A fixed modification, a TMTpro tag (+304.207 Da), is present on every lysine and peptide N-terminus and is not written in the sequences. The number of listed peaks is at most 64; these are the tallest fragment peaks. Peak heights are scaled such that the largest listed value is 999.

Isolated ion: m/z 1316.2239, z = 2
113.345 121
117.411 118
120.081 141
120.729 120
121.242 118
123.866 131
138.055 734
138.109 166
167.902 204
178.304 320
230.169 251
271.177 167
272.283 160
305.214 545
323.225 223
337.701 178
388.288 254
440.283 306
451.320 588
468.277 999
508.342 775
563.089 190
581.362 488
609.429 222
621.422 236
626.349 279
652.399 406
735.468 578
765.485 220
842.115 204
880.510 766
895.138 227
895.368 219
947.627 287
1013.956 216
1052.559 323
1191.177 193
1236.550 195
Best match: YIALDGDSLSTEDLVNLGK, 99%
Mods: only the fixed ones
Elemental formula: C104[13C]14H193N23[15N]4O39
Precursor mass error: +1.2 ppm
Backbone bonds with an ion: 11 of 18
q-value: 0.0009
Protein match: Histidine ammonia-lyase (Hal, P35492)
Residues whose order the peaks leave open: G6-D7, S8-D13, L14-V15
Peaks accounted for:
cleaved tag 305.214
a1 440.283
y1 451.320
b1 468.277
y2 508.342
b2 581.362
y3 621.422
b3 652.399
y4 735.468
b4 765.485
b5 880.510
y6 947.627
b7 1052.559

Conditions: Source organism: Mus musculus. Sample details: strain: C57BL/6J; genotype: wild type; mixed in run: ages 6, 15, 24 and 30 months. The protease here was trypsin. Spectra were acquired on Orbitrap Fusion Lumos.